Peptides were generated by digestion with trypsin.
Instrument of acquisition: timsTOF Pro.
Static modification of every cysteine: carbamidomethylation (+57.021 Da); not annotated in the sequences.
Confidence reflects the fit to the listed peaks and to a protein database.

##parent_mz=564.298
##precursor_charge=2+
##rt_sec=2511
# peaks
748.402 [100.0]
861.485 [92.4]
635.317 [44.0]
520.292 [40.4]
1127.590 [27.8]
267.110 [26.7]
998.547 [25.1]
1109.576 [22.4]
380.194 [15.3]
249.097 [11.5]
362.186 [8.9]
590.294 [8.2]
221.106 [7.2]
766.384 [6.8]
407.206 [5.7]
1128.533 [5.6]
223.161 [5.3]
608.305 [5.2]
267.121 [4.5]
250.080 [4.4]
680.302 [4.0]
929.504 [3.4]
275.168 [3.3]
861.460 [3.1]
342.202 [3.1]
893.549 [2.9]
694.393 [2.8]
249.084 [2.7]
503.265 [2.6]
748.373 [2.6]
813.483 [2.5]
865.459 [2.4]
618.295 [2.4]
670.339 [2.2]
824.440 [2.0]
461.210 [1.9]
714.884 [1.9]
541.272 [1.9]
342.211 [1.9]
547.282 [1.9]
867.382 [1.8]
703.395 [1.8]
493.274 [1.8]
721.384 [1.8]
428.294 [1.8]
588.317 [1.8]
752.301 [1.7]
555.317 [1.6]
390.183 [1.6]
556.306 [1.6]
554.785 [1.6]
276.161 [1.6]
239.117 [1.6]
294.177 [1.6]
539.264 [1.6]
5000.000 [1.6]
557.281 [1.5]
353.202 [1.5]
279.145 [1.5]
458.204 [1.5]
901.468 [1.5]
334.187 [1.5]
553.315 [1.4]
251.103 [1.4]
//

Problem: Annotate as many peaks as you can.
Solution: 239.12 (a2) | 249.10 (b2-H2O) | 267.11 (b2) | 276.16 (y2) | 342.20 (internal IID) | 362.19 (b3-H2O) | 380.19 (b3) | 390.18 (y3-NH3) | 407.21 (y3) | 493.27 (b4) | 503.27 (y4-NH3) | 520.29 (y4) | 590.29 (b5-H2O) | 608.31 (b5) | 618.30 (y5-NH3) | 635.32 (y5) | 721.38 (b6) | 748.40 (y6) | 861.49 (y7) | 998.55 (y8) | 1127.59 (precursor)

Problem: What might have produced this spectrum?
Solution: EHIIDLMTR
Chance of being right: 0.99

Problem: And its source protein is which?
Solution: Exportin-2 (JYZ213_LOCUS5114, A0A813SC83, Adineta steineri), residues 98 to 106 (other genes whose proteins hold it: 16).

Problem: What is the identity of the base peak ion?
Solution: Peak at m/z 748.402, assigned y6: the last 6 residues (IDLMTR), charge 1+.

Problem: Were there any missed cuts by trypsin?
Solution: There are none.

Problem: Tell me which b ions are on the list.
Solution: b2, b3, b4, b5 and b6.